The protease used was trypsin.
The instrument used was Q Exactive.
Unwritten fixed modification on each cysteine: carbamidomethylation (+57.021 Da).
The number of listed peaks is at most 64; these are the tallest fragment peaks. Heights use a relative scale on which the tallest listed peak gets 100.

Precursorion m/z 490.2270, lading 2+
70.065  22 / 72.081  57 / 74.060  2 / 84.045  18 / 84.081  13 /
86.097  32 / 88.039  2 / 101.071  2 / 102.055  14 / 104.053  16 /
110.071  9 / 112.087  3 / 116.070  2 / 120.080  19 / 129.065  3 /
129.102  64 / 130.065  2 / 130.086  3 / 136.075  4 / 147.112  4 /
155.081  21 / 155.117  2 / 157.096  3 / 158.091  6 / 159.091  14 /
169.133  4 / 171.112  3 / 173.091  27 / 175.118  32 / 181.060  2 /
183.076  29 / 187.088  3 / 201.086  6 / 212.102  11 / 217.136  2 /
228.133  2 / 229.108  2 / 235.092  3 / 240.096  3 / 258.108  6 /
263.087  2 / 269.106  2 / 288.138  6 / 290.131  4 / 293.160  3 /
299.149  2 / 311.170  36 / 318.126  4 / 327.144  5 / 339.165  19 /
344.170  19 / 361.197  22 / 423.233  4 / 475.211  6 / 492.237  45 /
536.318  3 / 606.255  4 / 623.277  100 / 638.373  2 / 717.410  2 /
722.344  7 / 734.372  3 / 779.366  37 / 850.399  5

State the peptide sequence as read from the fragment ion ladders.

The 2+ precursor at m/z 490.2270 corresponds to a neutral mass of 978.439 Da.

With water plus a proton (19.018) as the starting point, the y ladder from the C-terminus reads:
y1 175.118: +156.100 = R
y2 361.197: +186.079 = W
y3 492.237: +131.040 = M
y4 623.277: +131.040 = M
y5 722.344: +99.067 = V
y6 779.366: +57.022 = G
y7 850.399: +71.033 = A
MH+ exceeds the last y ion by 129.05, corresponding to E

Reading the b ions from the N-terminus, with a proton (1.007) as the start:
b2 201.086: +200.079 = a gap that may be A + E (this step gives no order)
b3 258.108: +57.022 = G

The matched sequence, EAGVMMWR, has a theoretical mass of 978.442 Da.

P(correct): 99%
Fragment matches:
- y1, 175.12
- y2, 361.20
- y3, 492.24
- y4, 623.28
- y5, 722.34
- y6, 779.37
- y7, 850.40
- b2, 201.09
- b3, 258.11
- y1-NH3, 158.09
- y2-NH3, 344.17
- y3-NH3, 475.21
- y4-NH3, 606.26
- b2-H2O, 183.08
- b3-H2O, 240.10
- b4-H2O, 339.17
- a1, 102.06
- a2, 173.09
- AG-CO internal, 101.07
- AG internal, 129.07
- GV-CO internal, 129.10
- GV internal, 157.10
- AGV internal, 228.13
- MM-CO internal, 235.09
- MM internal, 263.09
- GVM internal, 288.14
- MW-CO internal, 290.13
- MW internal, 318.13
- imm. V, 72.08
- imm. E-H2O, 84.05
- imm. M, 104.05
- imm. R-NH3, 112.09
- imm. W, 159.09